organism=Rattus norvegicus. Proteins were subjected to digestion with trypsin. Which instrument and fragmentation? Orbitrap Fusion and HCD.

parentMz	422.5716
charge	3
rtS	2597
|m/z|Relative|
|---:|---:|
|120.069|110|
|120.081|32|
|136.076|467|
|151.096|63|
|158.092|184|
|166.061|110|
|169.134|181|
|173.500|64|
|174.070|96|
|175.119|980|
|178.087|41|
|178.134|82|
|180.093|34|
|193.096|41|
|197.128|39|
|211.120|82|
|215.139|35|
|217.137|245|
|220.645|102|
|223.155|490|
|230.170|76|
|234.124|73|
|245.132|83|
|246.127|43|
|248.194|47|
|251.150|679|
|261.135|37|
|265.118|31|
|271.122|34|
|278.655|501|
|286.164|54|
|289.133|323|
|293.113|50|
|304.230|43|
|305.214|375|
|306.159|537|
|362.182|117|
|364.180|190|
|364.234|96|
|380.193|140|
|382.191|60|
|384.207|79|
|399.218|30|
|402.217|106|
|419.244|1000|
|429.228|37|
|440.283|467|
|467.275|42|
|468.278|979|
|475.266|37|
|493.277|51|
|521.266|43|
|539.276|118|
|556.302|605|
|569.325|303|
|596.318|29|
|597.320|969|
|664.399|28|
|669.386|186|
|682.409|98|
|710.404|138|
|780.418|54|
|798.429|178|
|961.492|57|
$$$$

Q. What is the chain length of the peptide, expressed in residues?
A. A total of 7 residues.

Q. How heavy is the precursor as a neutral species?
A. 1264.693 Da, which is the difference m/z − 1.00728 multiplied by 3.

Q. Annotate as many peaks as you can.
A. 175.12 = y1, 306.16 = y2, 419.24 = y3, 556.30 = y4, 278.66 = y4^2, 669.39 = y5, 798.43 = y6, 468.28 = b1, 597.32 = b2, 710.40 = b3, 158.09 = y1-NH3, 289.13 = y2-NH3, 402.22 = y3-NH3, 539.28 = y4-NH3, 780.42 = y6-H2O, 440.28 = a1, 569.33 = a2, 682.41 = a3, 217.14 = int(LM-CO), 223.16 = int(IH-CO), 245.13 = int(LM), 251.15 = int(IH), 362.18 = int(EIH-H2O), 364.23 = int(IHL), 380.19 = int(EIH), 382.19 = int(HLM), 493.28 = int(EIHL), 136.08 = immonium Y, 305.21 = cleaved tag

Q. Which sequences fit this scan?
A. [TMTpro]-YEIHLMR
Confidence: confident, 99%

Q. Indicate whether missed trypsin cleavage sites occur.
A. Missed sites: 0.

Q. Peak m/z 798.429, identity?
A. The signal at m/z 798.429 is annotated y6: the last 6 residues (EIHLMR), charge 1+.

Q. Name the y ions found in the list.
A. y1, y2, y3, y4, y5 and y6.

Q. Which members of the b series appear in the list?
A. b1, b2 and b3.